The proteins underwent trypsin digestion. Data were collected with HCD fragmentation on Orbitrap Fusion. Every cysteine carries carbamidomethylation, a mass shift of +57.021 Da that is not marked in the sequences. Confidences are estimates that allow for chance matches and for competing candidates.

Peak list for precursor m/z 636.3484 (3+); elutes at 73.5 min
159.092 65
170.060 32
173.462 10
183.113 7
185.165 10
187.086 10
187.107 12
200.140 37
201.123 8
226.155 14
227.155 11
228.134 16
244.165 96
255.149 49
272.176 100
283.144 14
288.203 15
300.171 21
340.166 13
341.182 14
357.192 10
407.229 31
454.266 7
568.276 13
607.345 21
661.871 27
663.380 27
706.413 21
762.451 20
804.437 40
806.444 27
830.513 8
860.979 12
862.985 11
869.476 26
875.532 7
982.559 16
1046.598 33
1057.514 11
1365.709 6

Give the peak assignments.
[(272.176, "a2"), (244.165, "y2"), (159.092, "Imm-W"), (804.437, "y14++"), (407.229, "y3"), (661.871, "y11++"), (869.476, "y7"), (607.345, "y5"), (300.171, "b2"), (706.413, "y6"), (982.559, "y8"), (226.155, "y2-H2O"), (341.182, "PDK internal"), (860.979, "y15++"), (357.192, "b3"), (201.123, "VT internal"), (454.266, "PDKL internal"), (183.113, "VT-H2O internal")]

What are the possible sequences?
WLGLDPDKLYVTVYPK
Confidence: near certain, 99%

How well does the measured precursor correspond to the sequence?
Referenced to the computed m/z of 636.3486, the error is -0.3 ppm.

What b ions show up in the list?
b2 and b3.

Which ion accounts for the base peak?
m/z: 272.176 | Ion: a2 | Description: the first 2 residues (WL), charge 1+, minus CO